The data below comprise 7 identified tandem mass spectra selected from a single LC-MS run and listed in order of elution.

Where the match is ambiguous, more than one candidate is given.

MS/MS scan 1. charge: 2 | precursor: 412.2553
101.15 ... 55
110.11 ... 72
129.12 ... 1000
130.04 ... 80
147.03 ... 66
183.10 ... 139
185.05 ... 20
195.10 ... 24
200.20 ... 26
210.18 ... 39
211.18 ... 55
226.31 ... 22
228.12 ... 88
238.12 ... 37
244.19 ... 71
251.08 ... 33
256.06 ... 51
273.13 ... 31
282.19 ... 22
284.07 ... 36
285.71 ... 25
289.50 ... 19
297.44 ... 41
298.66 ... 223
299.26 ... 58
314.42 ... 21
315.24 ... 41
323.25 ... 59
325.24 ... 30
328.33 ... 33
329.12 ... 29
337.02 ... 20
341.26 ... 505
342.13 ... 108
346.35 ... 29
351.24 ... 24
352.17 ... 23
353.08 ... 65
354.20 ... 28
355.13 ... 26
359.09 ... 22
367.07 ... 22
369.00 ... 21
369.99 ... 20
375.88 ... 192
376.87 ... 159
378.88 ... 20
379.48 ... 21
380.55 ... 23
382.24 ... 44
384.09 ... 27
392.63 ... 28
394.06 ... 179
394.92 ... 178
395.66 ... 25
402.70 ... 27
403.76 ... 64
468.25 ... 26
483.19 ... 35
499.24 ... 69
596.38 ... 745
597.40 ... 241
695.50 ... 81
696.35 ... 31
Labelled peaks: 101.15 a1+ | 129.12 y1-H2O+ | 147.03 y1+ | 200.20 a2+ | 210.18 b2-H2O+ | 211.18 b2-NH3+ | 228.12 b2+ | 244.19 y2+ | 298.66 y6++ | 323.25 y3-H2O+ | 325.24 b3+ | 341.26 y3+ | 483.19 b5+ | 499.24 y5+ | 596.38 y6+ | 597.40 y6+ M+1 | 695.50 y7+ | 696.35 y7+ M+1
Best hit: KVPSAPPK [99%]
Error: -0.4 ppm | Cleavages seen: 6 of 7 | From protein: Isoform 12 of Titin (TTN, Q8WZ42-12) | Taxon: Homo sapiens

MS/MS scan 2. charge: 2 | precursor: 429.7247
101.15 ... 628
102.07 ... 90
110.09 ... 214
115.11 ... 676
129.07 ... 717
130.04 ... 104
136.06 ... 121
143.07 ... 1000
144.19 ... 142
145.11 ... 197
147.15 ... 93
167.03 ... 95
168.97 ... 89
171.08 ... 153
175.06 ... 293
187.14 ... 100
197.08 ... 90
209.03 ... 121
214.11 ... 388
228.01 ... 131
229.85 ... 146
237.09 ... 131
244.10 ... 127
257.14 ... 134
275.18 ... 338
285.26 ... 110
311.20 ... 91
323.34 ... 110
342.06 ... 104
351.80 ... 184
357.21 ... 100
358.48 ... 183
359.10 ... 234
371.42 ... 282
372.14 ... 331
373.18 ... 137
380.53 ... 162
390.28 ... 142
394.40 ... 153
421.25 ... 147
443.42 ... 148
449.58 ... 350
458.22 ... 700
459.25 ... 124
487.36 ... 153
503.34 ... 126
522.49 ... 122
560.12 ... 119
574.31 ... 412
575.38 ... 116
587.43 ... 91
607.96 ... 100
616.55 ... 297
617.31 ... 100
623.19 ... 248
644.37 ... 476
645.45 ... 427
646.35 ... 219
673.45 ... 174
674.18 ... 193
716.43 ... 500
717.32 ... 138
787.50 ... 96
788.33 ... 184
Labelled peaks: 115.11 a2+ | 143.07 b2+ | 175.06 y1+ | 214.11 b3+ | 257.14 a4+ | 285.26 b4+ | 323.34 y7++ | 357.21 y3-H2O+ | 394.40 y9++ | 503.34 y5+ | 574.31 y6+ | 575.38 y6+ M+1 | 716.43 y8+ | 717.32 y8+ M+1 | 787.50 y9+
Best hit: AAAAAAGEAR [98%]
Error: -0.8 ppm | Cleavages seen: 6 of 9 | From protein: Dihydropteridine reductase (QDPR, P09417) | Taxon: Homo sapiens

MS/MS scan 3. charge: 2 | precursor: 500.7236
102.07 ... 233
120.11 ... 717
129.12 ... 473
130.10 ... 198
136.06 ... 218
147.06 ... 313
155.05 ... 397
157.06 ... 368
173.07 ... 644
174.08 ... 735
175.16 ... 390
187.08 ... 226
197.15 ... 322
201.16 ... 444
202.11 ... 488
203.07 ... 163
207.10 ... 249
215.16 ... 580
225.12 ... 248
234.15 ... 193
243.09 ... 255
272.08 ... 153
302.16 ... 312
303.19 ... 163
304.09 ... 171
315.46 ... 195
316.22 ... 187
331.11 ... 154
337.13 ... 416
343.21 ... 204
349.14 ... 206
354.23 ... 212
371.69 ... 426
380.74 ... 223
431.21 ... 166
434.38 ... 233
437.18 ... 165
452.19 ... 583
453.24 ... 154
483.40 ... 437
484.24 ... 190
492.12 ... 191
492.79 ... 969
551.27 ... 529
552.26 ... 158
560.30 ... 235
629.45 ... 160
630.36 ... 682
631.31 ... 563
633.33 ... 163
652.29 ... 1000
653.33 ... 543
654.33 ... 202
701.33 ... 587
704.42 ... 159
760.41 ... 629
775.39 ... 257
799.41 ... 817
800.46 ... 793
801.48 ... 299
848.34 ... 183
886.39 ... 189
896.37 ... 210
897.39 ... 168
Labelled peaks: 120.11 F immonium | 129.12 y1-H2O+ | 147.06 y1+ | 174.08 a2+ | 202.11 b2+ | 234.15 y2+ | 331.11 b3-H2O+ | 337.13 y3+ | 349.14 b3+ | 452.19 y4+ | 453.24 y4+ M+1 | 551.27 y5+ | 552.26 y5+ M+1 | 652.29 y6+ | 653.33 y6+ M+1 | 799.41 y7+ | 886.39 y8+
Best hit: NSFTVDCSK [90%]
From protein: Filamin-C (FLNC, Q14315) | Taxon: Homo sapiens

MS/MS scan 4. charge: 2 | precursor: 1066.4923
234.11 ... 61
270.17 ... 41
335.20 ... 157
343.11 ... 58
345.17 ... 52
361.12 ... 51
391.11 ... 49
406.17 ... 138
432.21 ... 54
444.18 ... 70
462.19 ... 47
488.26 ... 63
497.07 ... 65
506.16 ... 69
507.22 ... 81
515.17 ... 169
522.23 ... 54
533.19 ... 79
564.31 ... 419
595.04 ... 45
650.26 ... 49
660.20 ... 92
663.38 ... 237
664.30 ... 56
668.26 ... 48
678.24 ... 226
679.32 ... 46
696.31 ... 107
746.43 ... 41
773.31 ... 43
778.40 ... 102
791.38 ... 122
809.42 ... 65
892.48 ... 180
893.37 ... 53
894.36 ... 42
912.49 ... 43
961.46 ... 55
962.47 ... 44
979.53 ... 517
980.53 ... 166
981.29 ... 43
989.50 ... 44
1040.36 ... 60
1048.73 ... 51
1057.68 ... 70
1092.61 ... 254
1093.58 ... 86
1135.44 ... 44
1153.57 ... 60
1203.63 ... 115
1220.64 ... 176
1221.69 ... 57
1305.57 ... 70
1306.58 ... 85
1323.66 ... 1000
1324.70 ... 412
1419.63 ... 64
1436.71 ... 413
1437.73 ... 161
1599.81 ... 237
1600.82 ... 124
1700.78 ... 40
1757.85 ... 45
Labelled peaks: 234.11 y2+ | 270.17 b3-H2O+ | 335.20 y3+ | 406.17 y4+ | 432.21 b5+ | 507.22 y5+ | 515.17 b6-H2O+ | 533.19 b6+ | 564.31 y6+ | 663.38 y7+ | 664.30 y7+ M+1 | 668.26 a7+ | 678.24 b7-H2O+ | 696.31 b7+ | 778.40 y8+ | 791.38 b8-H2O+ | 809.42 b8+ | 892.48 y9+ | 893.37 y9+ M+1 | 912.49 b9+ | 961.46 y10-H2O+ | 979.53 y10+ | 980.53 y10+ M+1 | 1040.36 b10+ | 1057.68 parent-H2O++ | 1092.61 y11+ | 1093.58 y11+ M+1 | 1135.44 b11-H2O+ | 1153.57 b11+ | 1203.63 y12-NH3+ | 1220.64 y12+ | 1221.69 y12+ M+1 | 1305.57 y13-H2O+ | 1306.58 y13-NH3+ | 1323.66 y13+ | 1324.70 y13+ M+1 | 1419.63 y14-NH3+ | 1436.71 y14+ | 1437.73 y14+ M+1 | 1599.81 y15+ | 1600.82 y15+ M+1 | 1700.78 y16+ | 1757.85 y17+
Best hit: ATDSGTYICQLSNDVGTATSK [90%]
From protein: Titin (TTN, Q8WZ42) | Taxon: Homo sapiens

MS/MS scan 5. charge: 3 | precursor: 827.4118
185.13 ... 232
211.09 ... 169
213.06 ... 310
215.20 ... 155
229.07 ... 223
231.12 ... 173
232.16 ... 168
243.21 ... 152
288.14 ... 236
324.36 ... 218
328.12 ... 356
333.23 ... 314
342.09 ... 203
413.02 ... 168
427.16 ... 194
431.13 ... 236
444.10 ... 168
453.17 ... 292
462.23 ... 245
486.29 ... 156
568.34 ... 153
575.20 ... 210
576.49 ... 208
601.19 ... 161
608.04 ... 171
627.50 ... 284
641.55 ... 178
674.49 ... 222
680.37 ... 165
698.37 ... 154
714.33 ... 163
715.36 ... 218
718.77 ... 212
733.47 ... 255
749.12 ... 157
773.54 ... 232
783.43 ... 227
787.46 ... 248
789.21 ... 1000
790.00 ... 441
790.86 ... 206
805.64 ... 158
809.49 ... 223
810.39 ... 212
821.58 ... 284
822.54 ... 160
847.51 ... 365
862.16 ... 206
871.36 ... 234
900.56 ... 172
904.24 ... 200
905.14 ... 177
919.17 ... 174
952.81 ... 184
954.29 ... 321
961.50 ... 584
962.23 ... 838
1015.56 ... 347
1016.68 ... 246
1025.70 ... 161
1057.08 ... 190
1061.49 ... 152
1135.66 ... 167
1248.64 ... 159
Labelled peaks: 185.13 a2+ | 213.06 b2+ | 288.14 y5++ | 328.12 b3+ | 333.23 y3+ | 431.13 b4+ | 462.23 y4+ | 575.20 y5+ | 627.50 y11++ | 674.49 y6+ | 733.47 b13++ | 787.46 y7+ | 789.21 y21+++ | 821.58 parent-H2O+++ | 847.51 b15++ | 900.56 y8+ | 904.24 b16++ or y16-H2O++ | 961.50 y17++ | 1015.56 y9+ | 1016.68 y9+ M+1 | 1025.70 y18++
Best hit: DPDCKPTIDLETHDIIVIEGEK [90%]
From protein: Titin (TTN, Q8WZ42) | Taxon: Homo sapiens

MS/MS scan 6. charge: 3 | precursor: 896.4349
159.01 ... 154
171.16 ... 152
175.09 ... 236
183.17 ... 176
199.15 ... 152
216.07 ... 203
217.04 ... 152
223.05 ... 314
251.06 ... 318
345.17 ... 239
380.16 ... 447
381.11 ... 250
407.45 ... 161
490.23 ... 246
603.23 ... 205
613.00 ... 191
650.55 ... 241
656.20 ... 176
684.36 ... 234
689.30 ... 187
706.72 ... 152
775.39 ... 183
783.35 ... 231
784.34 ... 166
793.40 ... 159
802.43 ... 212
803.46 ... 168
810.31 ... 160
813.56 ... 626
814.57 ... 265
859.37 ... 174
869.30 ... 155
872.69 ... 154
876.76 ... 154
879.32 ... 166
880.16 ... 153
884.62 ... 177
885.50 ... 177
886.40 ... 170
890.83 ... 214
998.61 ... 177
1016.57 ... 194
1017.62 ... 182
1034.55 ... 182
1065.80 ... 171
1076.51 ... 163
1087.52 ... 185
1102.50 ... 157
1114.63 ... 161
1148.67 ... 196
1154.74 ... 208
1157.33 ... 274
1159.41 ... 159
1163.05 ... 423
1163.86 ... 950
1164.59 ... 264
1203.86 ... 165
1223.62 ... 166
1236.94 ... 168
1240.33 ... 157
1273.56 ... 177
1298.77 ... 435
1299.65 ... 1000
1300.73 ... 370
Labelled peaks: 175.09 y1+ | 216.07 b2+ | 345.17 b3-H2O+ | 380.16 b7++ | 407.45 y7++ | 490.23 y4+ | 603.23 y5+ | 656.20 b6+ | 793.40 b14++ | 813.56 y7+ | 814.57 y7+ M+1 | 1016.57 y18++ | 1102.50 y10+ | 1114.63 y20++ | 1163.05 y21++
Best hit: QSFPPVCTHNMLDDSSDPILTTIR [90%]
From protein: Glycogen [starch] synthase, muscle (GYS1, P13807) | Taxon: Homo sapiens

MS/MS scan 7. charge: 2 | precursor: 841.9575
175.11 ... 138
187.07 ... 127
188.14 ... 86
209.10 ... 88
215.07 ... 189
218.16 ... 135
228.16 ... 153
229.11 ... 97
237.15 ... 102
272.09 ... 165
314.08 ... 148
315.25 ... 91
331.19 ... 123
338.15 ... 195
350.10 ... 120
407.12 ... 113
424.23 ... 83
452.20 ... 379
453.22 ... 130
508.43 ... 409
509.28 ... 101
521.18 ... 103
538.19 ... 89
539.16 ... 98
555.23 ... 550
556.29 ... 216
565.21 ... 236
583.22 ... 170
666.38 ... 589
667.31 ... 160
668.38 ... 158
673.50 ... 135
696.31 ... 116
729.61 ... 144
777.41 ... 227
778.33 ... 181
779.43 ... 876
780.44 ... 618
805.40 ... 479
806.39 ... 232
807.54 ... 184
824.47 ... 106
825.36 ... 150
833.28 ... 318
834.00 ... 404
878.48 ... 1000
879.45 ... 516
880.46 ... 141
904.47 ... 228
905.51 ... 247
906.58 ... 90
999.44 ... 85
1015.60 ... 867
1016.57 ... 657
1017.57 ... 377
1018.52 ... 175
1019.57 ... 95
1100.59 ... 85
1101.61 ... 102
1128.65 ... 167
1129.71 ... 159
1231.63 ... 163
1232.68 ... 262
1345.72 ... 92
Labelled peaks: 175.11 y1+ | 272.09 y2-NH3+ | 338.15 b3+ | 424.23 a4+ | 452.20 y3+ or b4+ | 508.43 y8++ | 538.19 b5-NH3+ | 555.23 b5+ | 556.29 b5+ M+1 | 565.21 y4+ | 666.38 y5+ | 667.31 y5+ M+1 | 668.38 b6+ | 673.50 y11++ | 777.41 a7+ or y13-H2O++ | 779.43 y6+ | 805.40 b7+ | 806.39 b7+ M+1 | 833.28 parent-H2O++ | 878.48 y7+ | 879.45 y7+ M+1 | 904.47 b8+ | 999.44 b9-H2O+ | 1015.60 y8+ | 1016.57 y8+ M+1 | 1100.59 b10-H2O+ | 1101.61 b10-NH3+ | 1128.65 y9+ | 1231.63 y10+ or b11+ | 1345.72 y11+
Best hit: [-17.0265]-QLLNCLHVITLYNR [90%]

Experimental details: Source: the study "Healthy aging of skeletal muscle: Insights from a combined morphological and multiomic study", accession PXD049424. The sample under study is from Homo sapiens. Label-free proteomic profiling of healthy human skeletal muscle biopsies from two groups, to describe molecular differences in muscle under physiological conditions. The proteomes of the two groups were compared as part of a combined morphological, transcriptomic and proteomic study. Experimental condition: material: skeletal muscle biopsy; clinical group: healthy (no neuromuscular disorder); extract: whole tissue protein lysate, tryptic digest. Protein cleavage by trypsin. The measurements used Orbitrap Fusion Lumos as the mass spectrometer and HCD for fragmentation. MS2 resolution: low (0.5 m/z tolerance).